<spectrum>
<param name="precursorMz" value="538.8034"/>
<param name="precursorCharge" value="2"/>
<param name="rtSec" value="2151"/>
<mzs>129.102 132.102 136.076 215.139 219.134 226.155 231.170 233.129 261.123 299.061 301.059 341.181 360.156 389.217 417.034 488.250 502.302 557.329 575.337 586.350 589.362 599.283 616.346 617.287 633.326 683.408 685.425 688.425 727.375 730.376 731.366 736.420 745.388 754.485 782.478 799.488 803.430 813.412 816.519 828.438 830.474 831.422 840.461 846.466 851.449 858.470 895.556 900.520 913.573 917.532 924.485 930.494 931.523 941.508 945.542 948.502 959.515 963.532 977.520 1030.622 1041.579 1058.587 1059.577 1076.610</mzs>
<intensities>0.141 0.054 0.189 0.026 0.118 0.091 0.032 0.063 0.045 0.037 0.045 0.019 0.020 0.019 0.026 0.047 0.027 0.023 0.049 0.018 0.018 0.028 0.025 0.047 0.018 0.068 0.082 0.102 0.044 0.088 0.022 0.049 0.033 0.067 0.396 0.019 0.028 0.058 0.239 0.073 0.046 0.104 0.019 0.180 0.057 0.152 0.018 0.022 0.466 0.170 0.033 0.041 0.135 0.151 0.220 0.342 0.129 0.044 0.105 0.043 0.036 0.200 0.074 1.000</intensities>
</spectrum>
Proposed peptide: KPDFKELTV (prob. 0.99)
Modifications: none | Theoretical neutral mass: 1075.5914 Da | Explained intensity: 26% | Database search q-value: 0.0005 | Source protein: Ribonuclease inhibitor (RNH1, P13489) | Residues whose order the peaks leave open: none
Explained peaks:
948.502,y8
858.470,b7
941.508,b8-H2O
931.523,a8
959.515,b8
219.134,y2
226.155,b2
730.376,int(PDFKEL)
851.449,y7
736.420,y6
617.287,int(PDFKE)
488.250,b4
830.474,a7
727.375,b6-H2O
930.494,y8-H2O
745.388,b6
616.346,b5
360.156,int(PDF)
840.461,b7-H2O
341.181,b3
Probable co-eluting peptide: YPKLKTDVL (2+, m/z 538.82): y1 132.102, y2 231.170, b2 261.123, b3 389.217, b4 502.302, y5 575.337, y6 688.425, y7 816.519, b7 846.466, y8 913.573, b8 945.542

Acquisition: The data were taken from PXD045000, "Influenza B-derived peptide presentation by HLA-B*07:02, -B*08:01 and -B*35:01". The sample was obtained from Homo sapiens. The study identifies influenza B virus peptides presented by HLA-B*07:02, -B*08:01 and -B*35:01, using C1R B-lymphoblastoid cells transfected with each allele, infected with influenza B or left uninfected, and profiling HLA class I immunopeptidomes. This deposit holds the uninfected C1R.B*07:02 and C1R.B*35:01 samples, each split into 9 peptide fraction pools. Recorded for this sample: strain: C1R.B*07:02; material: B-lymphoblastoid cells; genotype: transfected with HLA-B*07:02; treatment: uninfected; extract: HLA class I peptides immunopurified with W6/32 antibody; fraction: pool 7. The peptides were measured without protease digestion. Run on Q Exactive.